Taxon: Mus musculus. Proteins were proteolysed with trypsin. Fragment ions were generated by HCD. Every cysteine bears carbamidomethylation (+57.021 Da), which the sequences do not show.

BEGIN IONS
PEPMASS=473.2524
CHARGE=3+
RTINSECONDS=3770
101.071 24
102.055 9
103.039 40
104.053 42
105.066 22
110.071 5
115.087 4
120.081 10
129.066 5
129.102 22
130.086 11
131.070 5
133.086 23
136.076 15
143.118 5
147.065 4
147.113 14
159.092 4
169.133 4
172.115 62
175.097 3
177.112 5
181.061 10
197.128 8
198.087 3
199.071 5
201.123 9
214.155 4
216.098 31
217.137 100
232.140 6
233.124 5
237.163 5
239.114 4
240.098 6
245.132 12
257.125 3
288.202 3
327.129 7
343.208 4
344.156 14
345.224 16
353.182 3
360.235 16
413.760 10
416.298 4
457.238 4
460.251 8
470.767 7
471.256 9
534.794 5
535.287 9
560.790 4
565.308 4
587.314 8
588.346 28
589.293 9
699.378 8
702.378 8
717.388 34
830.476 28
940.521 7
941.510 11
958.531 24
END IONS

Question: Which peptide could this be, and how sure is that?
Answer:
#1 MISQQLEDLGRK [0.99]

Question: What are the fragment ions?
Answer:
ion	m/z
immonium Q	101.071
immonium E	102.055
immonium M	104.053
y1-H2O	129.102
y1-NH3	130.086
y1	147.113
int SQ-H2O	198.087
int IS	201.123
int SQ	216.098
a2	217.137
y4²⁺	237.163
b2	245.132
int QQ	257.125
y3-NH3	343.208
int SQQ	344.156
y3	360.235
int ISQQ	457.238
y8-H2O²⁺	470.767
y8-NH3²⁺	471.256
y9-H2O²⁺	534.794
y9-NH3²⁺	535.287
y10²⁺	587.314
y5	588.346
y6-H2O	699.378
y6	717.388
y7	830.476
y8-H2O	940.521
y8-NH3	941.510
y8	958.531